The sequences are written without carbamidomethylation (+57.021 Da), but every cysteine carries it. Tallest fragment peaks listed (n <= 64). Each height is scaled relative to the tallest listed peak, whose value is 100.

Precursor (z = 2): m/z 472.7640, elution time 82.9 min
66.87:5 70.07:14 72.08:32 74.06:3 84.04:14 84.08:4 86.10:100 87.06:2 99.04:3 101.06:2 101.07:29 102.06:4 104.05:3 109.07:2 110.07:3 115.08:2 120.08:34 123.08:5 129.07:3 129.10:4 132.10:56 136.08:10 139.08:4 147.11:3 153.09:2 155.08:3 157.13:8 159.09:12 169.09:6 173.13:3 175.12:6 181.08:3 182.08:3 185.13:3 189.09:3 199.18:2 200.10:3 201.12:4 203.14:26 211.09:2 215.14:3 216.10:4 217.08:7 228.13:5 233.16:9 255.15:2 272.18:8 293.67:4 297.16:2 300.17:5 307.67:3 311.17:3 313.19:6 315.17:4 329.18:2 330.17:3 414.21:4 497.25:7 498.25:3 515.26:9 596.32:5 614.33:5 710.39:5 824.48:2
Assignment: WLNTVQAL - almost certain
Modified residues: none
Elemental formula: C44H69N11O12
Calculated mass: 943.5127 Da
Share of listed intensity explained: 66%
Cleavages seen: 6 of 7
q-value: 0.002
Source protein: Elongation factor 1-gamma (GL50803_0012102, A8BFR0)
Position in protein: 174-181
Observed mass: 943.513 Da
Stretches of unproven order: W1-L2
Ions assigned: 72.08 is imm. V; 74.06 is imm. T; 84.04 is imm. Q-17; 86.10 is imm. L/I; 87.06 is imm. N; 101.07 is imm. Q; 132.10 is y1; 159.09 is imm. W; 173.13 is internal TV-28; 185.13 is y2-18; 200.10 is internal QA; 201.12 is internal TV; 203.14 is y2; 216.10 is internal NT; 228.13 is internal LN; 272.18 is a2; 297.16 is internal NTV-18; 300.17 is b2; 311.17 is internal LNT-18; 313.19 is y3-18; 315.17 is internal NTV; 329.18 is internal LNT; 414.21 is b3; 497.25 is b4-18; 515.26 is b4; 596.32 is b5-18; 614.33 is b5

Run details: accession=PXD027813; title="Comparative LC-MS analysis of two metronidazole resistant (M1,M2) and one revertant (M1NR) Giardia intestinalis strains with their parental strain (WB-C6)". Origin (species): Giardia lamblia ATCC 50803. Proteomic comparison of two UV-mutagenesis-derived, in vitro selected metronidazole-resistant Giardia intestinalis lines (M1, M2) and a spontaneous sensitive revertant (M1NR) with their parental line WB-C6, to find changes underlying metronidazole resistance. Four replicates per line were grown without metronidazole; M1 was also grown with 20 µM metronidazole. Experimental condition: material: trophozoite cells; medium: TYI-S-33; strain: WB-C6; genotype: parental, metronidazole sensitive. Peptides were generated by digestion with trypsin. The mass spectrometer used was Q Exactive Plus, with HCD as the fragmentation method.